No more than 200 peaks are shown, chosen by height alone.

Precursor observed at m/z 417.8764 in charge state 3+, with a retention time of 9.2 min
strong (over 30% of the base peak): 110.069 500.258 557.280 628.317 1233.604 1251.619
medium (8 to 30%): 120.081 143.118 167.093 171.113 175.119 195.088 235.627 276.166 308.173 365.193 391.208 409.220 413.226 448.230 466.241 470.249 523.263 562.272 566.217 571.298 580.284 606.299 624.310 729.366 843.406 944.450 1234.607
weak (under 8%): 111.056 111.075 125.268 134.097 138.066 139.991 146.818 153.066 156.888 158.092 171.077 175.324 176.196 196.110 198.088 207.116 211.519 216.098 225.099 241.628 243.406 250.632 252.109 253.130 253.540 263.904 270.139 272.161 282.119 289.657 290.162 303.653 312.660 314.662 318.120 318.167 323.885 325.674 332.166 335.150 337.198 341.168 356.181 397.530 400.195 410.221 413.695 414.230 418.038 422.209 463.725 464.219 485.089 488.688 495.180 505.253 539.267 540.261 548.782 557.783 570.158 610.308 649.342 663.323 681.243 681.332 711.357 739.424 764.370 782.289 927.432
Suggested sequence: HGLTNTASH(cam)TR (confidence 75%); or none of these (confidence 25%)
Observed mass: 1250.607 Da
Matched peaks: 175.119 is y1, 276.166 is y2, 470.249 is y3, 235.627 is y3++, 557.280 is y4, 628.317 is y5, 314.662 is y5++, 729.366 is y6, 843.406 is y7, 422.209 is y7++, 944.450 is y8, 195.088 is b2, 308.173 is b3, 409.220 is b4, 523.263 is b5, 624.310 is b6, 312.660 is b6++, 158.092 is y1-NH3, 539.267 is y4-H2O, 270.139 is y4-H2O++, 610.308 is y5-H2O, 711.357 is y6-H2O, 356.181 is y6-H2O++, 413.695 is y7-NH3++, 927.432 is y8-NH3, 463.725 is y8-H2O++, 464.219 is y8-NH3++, 548.782 is y10-H2O++, 290.162 is b3-H2O, 391.208 is b4-H2O, 196.110 is b4-H2O++, 505.253 is b5-H2O, 253.130 is b5-H2O++, 606.299 is b6-H2O, 303.653 is b6-H2O++, 764.370 is b8-H2O, 167.093 is a2, 1251.619 is precursor, 143.118 is internal-GL-CO, 171.113 is internal-GL, 198.088 is internal-TN-H2O, 216.098 is internal-TN, 272.161 is internal-GLT, 282.119 is internal-SH(cam), 410.221 is b4 isotope

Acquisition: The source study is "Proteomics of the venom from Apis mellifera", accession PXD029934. Species sampled: Apis mellifera. Conditions of this sample: material: crude venom. Digestion was done with trypsin. Instrument = Q Exactive HF-X.